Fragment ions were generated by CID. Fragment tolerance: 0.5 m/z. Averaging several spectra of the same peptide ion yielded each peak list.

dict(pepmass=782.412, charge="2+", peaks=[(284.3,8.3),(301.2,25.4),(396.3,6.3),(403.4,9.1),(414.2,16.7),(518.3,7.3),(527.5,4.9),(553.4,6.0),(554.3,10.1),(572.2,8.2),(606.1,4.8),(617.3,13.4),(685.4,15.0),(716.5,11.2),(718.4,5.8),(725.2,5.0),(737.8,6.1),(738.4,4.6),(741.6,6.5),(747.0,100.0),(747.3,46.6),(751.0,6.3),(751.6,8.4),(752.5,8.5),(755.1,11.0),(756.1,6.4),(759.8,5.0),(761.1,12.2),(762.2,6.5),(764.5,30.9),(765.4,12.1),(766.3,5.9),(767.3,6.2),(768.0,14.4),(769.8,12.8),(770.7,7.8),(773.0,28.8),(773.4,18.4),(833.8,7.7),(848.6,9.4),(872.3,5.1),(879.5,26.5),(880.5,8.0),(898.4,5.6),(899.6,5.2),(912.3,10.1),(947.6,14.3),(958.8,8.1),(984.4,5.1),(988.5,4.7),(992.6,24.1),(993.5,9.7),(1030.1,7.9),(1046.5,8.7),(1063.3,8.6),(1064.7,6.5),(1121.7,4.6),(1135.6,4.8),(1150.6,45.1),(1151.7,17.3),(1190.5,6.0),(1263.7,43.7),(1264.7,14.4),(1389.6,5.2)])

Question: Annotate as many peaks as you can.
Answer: 403.4 (y(3) +LDR) | 518.3 (y(4) +D) | 617.3 (y(5) +V) | 716.5 (y(6) +V) | 879.5 (y(7) +Y) | 992.6 (y(8) +L) | 1150.6 (y(10) +SA) | 1263.7 (y(11) +I) | 301.2 (b(2) +YH) | 414.2 (b(3) +I) | 572.2 (b(5) +SA) | 685.4 (b(6) +L) | 848.6 (b(7) +Y) | 947.6 (b(8) +V) | 1389.6 (b(12)) | 396.3 (b(3)-H2O) | 554.3 (b(5)-H2O) | 1046.5 (b(9) or y(9)-NH3) | 773.4 (precursor-H2O²⁺) | 880.5 (y(7) 13C) | 993.5 (y(8) 13C) | 1151.7 (y(10) 13C) | 1264.7 (y(11) 13C)

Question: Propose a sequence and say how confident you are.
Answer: YHISALYVVDLDR, very high, 99%

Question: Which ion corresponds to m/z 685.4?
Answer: That peak, m/z 685.4, is b(6): the first 6 residues (YHISAL), charge 1+.

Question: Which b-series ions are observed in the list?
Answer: b2, b3, b5, b6, b7, b8 and b12.

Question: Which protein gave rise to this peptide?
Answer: UDP-glucose:glycoprotein glucosyltransferase (gpt1, Q09140), residues 1313 to 1325.

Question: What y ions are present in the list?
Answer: y3, y4, y5, y6, y7, y8, y10 and y11.